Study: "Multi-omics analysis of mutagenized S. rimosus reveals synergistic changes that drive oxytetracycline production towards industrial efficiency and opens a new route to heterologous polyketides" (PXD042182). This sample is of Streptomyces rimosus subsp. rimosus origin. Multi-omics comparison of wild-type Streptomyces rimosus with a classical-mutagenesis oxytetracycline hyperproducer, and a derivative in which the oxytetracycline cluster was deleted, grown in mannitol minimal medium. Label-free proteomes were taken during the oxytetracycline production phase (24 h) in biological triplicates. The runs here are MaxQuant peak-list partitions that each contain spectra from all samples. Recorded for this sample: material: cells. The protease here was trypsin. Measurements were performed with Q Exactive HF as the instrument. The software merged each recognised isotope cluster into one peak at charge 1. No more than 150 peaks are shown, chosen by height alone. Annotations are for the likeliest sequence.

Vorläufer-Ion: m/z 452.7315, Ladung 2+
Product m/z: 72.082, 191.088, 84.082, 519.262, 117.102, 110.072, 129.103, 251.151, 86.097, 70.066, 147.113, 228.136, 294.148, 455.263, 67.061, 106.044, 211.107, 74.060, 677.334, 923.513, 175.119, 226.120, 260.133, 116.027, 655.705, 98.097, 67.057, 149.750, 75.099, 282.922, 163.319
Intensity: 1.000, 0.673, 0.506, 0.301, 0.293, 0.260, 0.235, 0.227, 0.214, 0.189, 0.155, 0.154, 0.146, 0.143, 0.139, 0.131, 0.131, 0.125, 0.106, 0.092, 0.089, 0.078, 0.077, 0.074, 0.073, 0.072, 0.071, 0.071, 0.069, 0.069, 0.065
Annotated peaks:
- 147.113: y(1) +K
- 294.148: y(2) +M[Oxidation]
- 519.262: y(4) +PQ
- 260.133: y(4)(2+)
- 677.334: y(6) +SA
- 228.136: b(2) +VQ
- 129.103: y(1)-H2O
- 455.263: y(4)-CH4SO
- 211.107: b(2)-NH3
- 70.066: immonium P
- 72.082: immonium V
- 84.082: immonium K-NH3
Sequence: VQSAPQM[Oxidation]K
Confidence: 99%
Modifications: oxidation on M7 | Elemental formula: C37H65N11O13S | Calculated monoisotopic mass: 903.4484 Da | Share of listed intensity explained: 52% | Source protein: Carbamoyl phosphate synthase small chain (carA3, A0ABY3ZBT9) | Location: 169-176 | Species: Streptomyces rimosus | Observed mass: 903.448 Da | Residues the ladder does not order: V1-Q2, S3-A4, P5-Q6